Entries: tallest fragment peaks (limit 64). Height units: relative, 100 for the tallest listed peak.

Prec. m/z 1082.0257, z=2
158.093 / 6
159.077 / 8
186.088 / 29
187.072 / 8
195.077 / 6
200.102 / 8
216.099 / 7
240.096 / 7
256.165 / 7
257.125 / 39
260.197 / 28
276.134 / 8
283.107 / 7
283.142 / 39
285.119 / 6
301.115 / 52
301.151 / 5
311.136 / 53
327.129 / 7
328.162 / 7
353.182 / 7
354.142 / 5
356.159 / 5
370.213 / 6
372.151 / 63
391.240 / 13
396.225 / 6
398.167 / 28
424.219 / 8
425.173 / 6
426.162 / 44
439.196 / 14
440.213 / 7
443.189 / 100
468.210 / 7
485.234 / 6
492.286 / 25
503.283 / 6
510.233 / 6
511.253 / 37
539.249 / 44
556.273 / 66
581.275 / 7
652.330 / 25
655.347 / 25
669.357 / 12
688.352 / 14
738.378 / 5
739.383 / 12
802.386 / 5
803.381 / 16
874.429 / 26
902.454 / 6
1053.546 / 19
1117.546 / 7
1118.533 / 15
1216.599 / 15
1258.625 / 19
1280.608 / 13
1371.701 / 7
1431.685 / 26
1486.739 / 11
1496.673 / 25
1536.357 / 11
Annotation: 260.197 is y2, 391.240 is y3, 492.286 is y4, 655.347 is y5, 802.386 is y6, 187.072 is b2, 301.115 is b3, 372.151 is b4, 443.189 is b5, 556.273 is b6, 669.357 is b7, 283.107 is b3-H2O, 354.142 is b4-H2O, 426.162 is b5-NH3, 539.249 is b6-NH3, 652.330 is b7-NH3, 738.378 is b8-H2O, 159.077 is a2, 158.093 is int(AN-CO), 186.088 is int(AN), 216.099 is int(SQ), 256.165 is int(AAL), 257.125 is int(ANA), 328.162 is int(ANAA)
Sequence: DANAALLSQYSQVM(ox)YTMLK (prob. 99%)
PTMs: oxidation on M14; Elemental formula: C94H151N23O31S2; Error: -0.9 ppm; Bond coverage: 11 of 18

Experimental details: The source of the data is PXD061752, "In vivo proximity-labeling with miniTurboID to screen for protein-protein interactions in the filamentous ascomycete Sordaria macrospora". The biological material was derived from Sordaria macrospora. Sample details: material: mycelium, biotin affinity-enriched proteins; medium: Biomalt maize medium. The digestion used trypsin. Mass spectrometer: Q Exactive HF. Processing: isotope clusters collapsed and converted to charge 1; other peaks left as measured.